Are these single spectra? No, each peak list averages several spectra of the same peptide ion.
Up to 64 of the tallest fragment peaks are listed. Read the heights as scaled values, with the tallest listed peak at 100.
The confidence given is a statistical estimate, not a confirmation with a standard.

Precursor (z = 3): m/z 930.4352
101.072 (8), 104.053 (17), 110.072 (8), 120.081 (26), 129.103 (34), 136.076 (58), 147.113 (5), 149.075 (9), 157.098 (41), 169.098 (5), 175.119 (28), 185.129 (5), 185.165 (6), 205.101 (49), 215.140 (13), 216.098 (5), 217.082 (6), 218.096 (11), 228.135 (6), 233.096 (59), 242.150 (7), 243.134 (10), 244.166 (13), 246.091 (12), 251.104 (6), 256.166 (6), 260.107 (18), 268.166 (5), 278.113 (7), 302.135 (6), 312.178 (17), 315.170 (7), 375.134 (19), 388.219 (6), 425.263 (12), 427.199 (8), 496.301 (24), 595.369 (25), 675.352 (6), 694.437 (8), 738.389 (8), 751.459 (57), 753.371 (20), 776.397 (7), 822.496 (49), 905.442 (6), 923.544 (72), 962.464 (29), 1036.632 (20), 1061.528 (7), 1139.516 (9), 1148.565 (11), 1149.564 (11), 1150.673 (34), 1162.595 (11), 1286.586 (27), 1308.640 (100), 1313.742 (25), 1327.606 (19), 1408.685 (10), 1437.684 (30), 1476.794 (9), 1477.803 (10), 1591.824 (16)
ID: TMMQ(+0.98)DAGFESVDYYNLTAGVVALHR
Estimated probability: 85%
Other possibilities: TMMQDAGFESVDYYN(+0.98)LTAGVVALHR (15%)
Positional isomers that this scan does not fully resolve.
PTMs: deamidation on Q4; Formula: C122H185N31O40S2; Calculated mass: 2788.2837 Da; Share of listed intensity explained: 61%
Marked peaks, taking the likeliest candidate:
923.544,y9
233.096,b2
136.076,immonium Y
751.459,y7
822.496,y8
205.101,a2
157.098,int. GV
1150.673,y11
129.103,int. GV-28
175.119,y1
120.081,immonium F
595.369,y5
1313.742,y12
496.301,y4
1036.632,y10
104.053,immonium M
312.178,y2
1591.824,y14
215.140,int. LT
425.263,y3
1477.803,y13 isotope
1476.794,y13
110.072,immonium H
694.437,y6
278.113,int. YN
217.082,int. ES
228.135,int. NL
302.135,int. SVD
256.166,int. GVV
185.129,int. AL

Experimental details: The analysed material came from Escherichia coli. The data were collected using HCD fragmentation.